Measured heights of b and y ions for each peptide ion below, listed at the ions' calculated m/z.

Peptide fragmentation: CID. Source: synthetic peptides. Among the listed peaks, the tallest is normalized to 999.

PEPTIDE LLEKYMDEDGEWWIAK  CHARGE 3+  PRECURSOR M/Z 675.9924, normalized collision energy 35
218.150/30 <y2>, 227.175/60 <b2>, 331.234/50 <y3>, 352.200/30 <y5++>,
356.218/20 <b3>, 416.721/20 <y6++>, 445.232/30 <y7++>, 447.225/30 <b7++>,
484.313/30 <b4>, 502.745/50 <y8++>, 511.747/50 <b8++>, 517.313/140 <y4>,
567.267/40 <y9++>, 569.260/130 <b9++>, 597.771/50 <b10++>, 624.780/60 <y10++>,
647.376/170 <b5>, 662.292/140 <b11++>, 690.300/10 <y11++>, 703.393/280 <y5>,
755.332/50 <b12++>, 771.832/10 <y12++>, 778.417/80 <b6>, 832.435/60 <y6>,
835.880/50 <y13++>, 848.372/110 <b13++>, 889.457/110 <y7>, 893.444/70 <b7>,
900.401/999 <y14++>, 904.914/160 <b14++>, 940.432/130 <b15++>, 956.943/120 <y15++>,
1004.484/90 <y8>, 1022.486/60 <b8>, 1133.526/10 <y9>, 1137.513/30 <b9>,
1194.535/20 <b10>, 1323.577/30 <b11>

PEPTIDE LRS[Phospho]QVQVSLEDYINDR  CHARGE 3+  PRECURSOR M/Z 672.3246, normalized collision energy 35
270.192/20 <b2>, 290.146/80 <y2>, 332.663/10 <b5++>, 340.672/30 <y5++>,
396.692/60 <b6++>, 398.185/30 <y6++>, 404.189/589 <y3>, 437.191/70 <b3>,
446.226/270 <b7++>, 462.707/60 <y7++>, 489.742/220 <b8++>, 517.273/769 <y4>,
519.249/240 <y8++>, 546.284/290 <b9++>, 562.765/250 <y9++>, 565.249/30 <b4>,
610.805/889 <b10++>, 612.299/240 <y10++>, 664.318/140 <b5>, 680.336/410 <y5>,
725.862/30 <y12++>, 749.851/310 <b12++>, 789.892/10 <y13++>, 792.376/380 <b6>,
795.363/979 <y6>, 806.393/340 <b13++>, 863.414/150 <b14++>, 873.391/20 <y14++>,
891.445/370 <b7>, 920.927/100 <b15++>, 924.406/999 <y7>, 978.477/80 <b8>,
1037.490/210 <y8>, 1091.561/50 <b9>, 1124.522/250 <y9>, 1220.604/10 <b10>,
1223.590/40 <y10>

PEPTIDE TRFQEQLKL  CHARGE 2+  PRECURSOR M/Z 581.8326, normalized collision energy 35
258.156/30 <b2>, 260.197/130 <y2>, 331.666/30 <b5++>, 373.281/60 <y3>,
379.724/20 <y6++>, 395.696/60 <b6++>, 405.224/20 <b3>, 452.238/70 <b7++>,
453.258/30 <y7++>, 501.340/110 <y4>, 516.285/410 <b8++>, 531.309/20 <y8++>,
533.283/110 <b4>, 630.382/20 <y5>, 662.326/160 <b5>, 758.441/10 <y6>,
790.384/320 <b6>, 903.468/999 <b7>, 905.509/50 <y7>, 1031.563/40 <b8>

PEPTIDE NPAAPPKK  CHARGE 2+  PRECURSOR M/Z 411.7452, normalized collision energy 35
147.113/70 <y1>, 212.103/300 <b2>, 235.160/40 <y4++>, 283.140/240 <b3>,
306.197/120 <y6++>, 338.692/60 <b7++>, 354.177/999 <b4>, 372.261/20 <y3>,
451.230/110 <b5>, 469.313/949 <y4>, 540.350/500 <y5>, 611.388/270 <y6>,
676.378/80 <b7>, 708.440/30 <y7>

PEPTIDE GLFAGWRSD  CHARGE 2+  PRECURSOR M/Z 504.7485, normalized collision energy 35
171.113/30 <b2>, 221.077/110 <y2>, 282.132/30 <y4++>, 318.181/270 <b3>,
346.162/10 <y6++>, 377.178/160 <y3>, 389.218/400 <b4>, 394.714/50 <b7++>,
419.696/979 <y7++>, 438.230/260 <b8++>, 446.240/260 <b5>, 476.238/999 <y8++>,
563.257/270 <y4>, 620.279/889 <y5>, 632.319/140 <b6>, 691.316/430 <y6>,
788.420/240 <b7>, 838.384/230 <y7>, 875.452/60 <b8>

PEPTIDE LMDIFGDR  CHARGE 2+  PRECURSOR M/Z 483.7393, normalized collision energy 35
175.119/20 <y1>, 245.132/270 <b2>, 290.146/10 <y2>, 347.167/150 <y3>,
360.159/160 <b3>, 361.677/50 <y6++>, 427.197/30 <y7++>, 473.243/140 <b4>,
494.236/430 <y4>, 607.320/120 <y5>, 620.311/60 <b5>, 722.347/999 <y6>,
853.387/50 <y7>

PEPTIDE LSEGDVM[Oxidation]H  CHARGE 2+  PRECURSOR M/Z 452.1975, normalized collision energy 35
156.077/40 <y1>, 201.123/390 <b2>, 303.112/80 <y2>, 330.166/50 <b3>,
352.139/140 <y6++>, 387.187/40 <b4>, 395.655/110 <y7++>, 402.181/120 <y3>,
502.214/60 <b5>, 517.208/90 <y4>, 574.229/619 <y5>, 601.283/20 <b6>,
703.272/999 <y6>, 748.318/30 <b7>, 790.304/350 <y7>

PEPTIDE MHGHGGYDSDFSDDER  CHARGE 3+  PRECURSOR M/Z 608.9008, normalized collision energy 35
175.119/20 <y1>, 269.107/120 <b2>, 289.119/20 <b6++>, 304.162/500 <y2>,
311.127/10 <y5++>, 370.650/70 <b7++>, 384.662/160 <y6++>, 419.188/170 <y3>,
428.164/480 <b8++>, 442.175/20 <y7++>, 463.187/170 <b4>, 471.680/280 <b9++>,
485.691/40 <y8++>, 520.208/210 <b5>, 529.193/819 <b10++>, 534.215/370 <y4>,
543.205/20 <y9++>, 577.230/70 <b6>, 602.727/430 <b11++>, 621.247/999 <y5>,
624.736/10 <y10++>, 646.243/230 <b12++>, 681.758/30 <y12++>, 703.757/130 <b13++>,
740.293/80 <b7>, 750.287/50 <y13++>, 761.270/829 <b14++>, 768.316/639 <y6>,
778.798/280 <y14++>, 825.792/70 <b15++>, 847.327/180 <y15++>, 855.320/110 <b8>,
883.343/230 <y7>, 942.352/50 <b9>, 970.375/210 <y8>, 1057.379/180 <b10>,
1085.402/60 <y9>, 1204.448/10 <b11>

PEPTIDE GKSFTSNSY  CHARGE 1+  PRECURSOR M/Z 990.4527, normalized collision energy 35
383.156/70 <y3>, 420.224/140 <b4>, 470.188/70 <y4>, 521.272/220 <b5>,
571.236/250 <y5>, 608.304/440 <b6>, 718.304/280 <y6>, 722.347/679 <b7>,
805.336/250 <y7>, 809.379/999 <b8>, 933.431/30 <y8>

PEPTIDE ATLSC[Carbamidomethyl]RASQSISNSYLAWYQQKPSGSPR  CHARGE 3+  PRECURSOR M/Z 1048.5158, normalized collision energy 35
359.204/20 <y3>, 364.706/30 <y7++>, 416.225/40 <y4>, 492.765/20 <y9++>,
503.257/50 <y5>, 531.753/20 <b10++>, 533.239/20 <b5>, 574.296/90 <y10++>,
588.296/20 <b11++>, 600.310/999 <y6>, 667.336/160 <y11++>, 689.340/70 <b6>,
702.855/150 <y12++>, 728.405/350 <y7>, 732.349/110 <b14++>, 759.397/90 <y13++>,
760.377/110 <b7>, 813.881/50 <b15++>, 840.928/90 <y14++>, 847.409/90 <b8>,
856.464/250 <y8>, 870.423/80 <b16++>, 884.444/70 <y15++>, 905.941/100 <b17++>,
941.466/70 <y16++>, 975.468/230 <b9>, 984.522/500 <y9>, 984.982/350 <y17++>,
998.981/40 <b18++>, 1062.500/90 <b10>, 1080.513/70 <b19++>, 1085.040/50 <y19++>,
1144.542/50 <b20++>, 1147.585/569 <y10>, 1149.069/150 <y20++>, 1175.584/360 <b11>,
1192.585/70 <y21++>, 1208.571/60 <b21++>, 1228.104/40 <y22++>, 1262.616/80 <b12>,
1272.619/50 <b22++>, 1321.145/40 <b23++>, 1333.665/470 <y11>, 1364.661/10 <b24++>,
1376.659/90 <b13>, 1386.170/40 <y24++>, 1404.702/370 <y12>, 1429.686/50 <y25++>,
1436.688/50 <b26++>, 1463.691/60 <b14>, 1485.214/20 <b27++>, 1486.228/20 <y26++>,
1517.786/110 <y13>, 1626.754/80 <b15>, 1680.849/20 <y14>, 1739.838/130 <b16>,
1810.875/220 <b17>, 1968.956/10 <y17>, 1996.955/80 <b18>

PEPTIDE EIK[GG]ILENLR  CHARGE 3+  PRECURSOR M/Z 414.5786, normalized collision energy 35
175.119/50 <y1>, 201.627/20 <y3++>, 243.134/70 <b2>, 266.148/130 <y4++>,
288.203/50 <y2>, 322.690/480 <y5++>, 356.224/60 <b5++>, 379.232/30 <y6++>,
402.246/410 <y3>, 500.301/110 <y7++>, 531.289/999 <y4>, 644.373/180 <y5>

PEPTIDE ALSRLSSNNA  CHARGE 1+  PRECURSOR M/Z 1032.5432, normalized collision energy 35
428.262/150 <b4>, 492.205/20 <y5>, 541.346/30 <b5>, 605.289/40 <y6>,
628.378/40 <b6>, 715.410/30 <b7>, 761.390/50 <y7>, 829.453/130 <b8>,
848.422/90 <y8>, 943.496/679 <b9>, 961.506/999 <y9>